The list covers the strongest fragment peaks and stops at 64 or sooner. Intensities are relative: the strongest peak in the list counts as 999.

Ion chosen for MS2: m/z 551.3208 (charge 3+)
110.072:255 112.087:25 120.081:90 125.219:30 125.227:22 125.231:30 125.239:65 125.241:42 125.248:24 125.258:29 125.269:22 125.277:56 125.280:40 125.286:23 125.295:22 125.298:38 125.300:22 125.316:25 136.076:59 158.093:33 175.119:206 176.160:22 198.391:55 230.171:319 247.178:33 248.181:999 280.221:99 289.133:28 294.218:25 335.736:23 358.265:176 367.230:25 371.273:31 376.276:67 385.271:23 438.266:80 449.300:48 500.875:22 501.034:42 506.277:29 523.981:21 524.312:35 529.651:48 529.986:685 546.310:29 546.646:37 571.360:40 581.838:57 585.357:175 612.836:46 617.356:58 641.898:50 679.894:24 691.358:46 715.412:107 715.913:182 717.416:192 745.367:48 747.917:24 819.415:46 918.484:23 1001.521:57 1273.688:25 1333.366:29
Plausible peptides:
1) (+229.16)-K(+229.16)M(+15.99)VQSNAIMR 90%
Elemental formula: C64[13C]8H128N18[15N]2O19S2
Matched intensity: 30%
Backbone bonds with an ion: 7 of 9
Protein match: glutathione transferase (LOC115553606, A0A8C5A3E1)
Residues: 69-78
Species: Gadus morhua
Precursor neutral mass: 1650.941 Da
Order not shown by the fragments: S5-N6, I8-M9
Annotation: {"y1": 175.119, "y6": 691.358, "y7": 819.415, "y8": 918.484, "b1(2+)": 294.218, "b6(2+)": 581.838, "b7(2+)": 617.356, "y1-17": 158.093, "y2-17": 289.133, "y9-64": 1001.521, "parent-64(3+)": 529.986, "immonium R-17": 112.087, "intact tag": 230.171}

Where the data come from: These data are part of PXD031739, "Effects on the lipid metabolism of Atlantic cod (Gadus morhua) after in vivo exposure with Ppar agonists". Species sampled: Gadus morhua. Recorded for this sample: material: liver. Digestion was done with trypsin. Fragmentation was carried out by HCD, with Q Exactive as the instrument.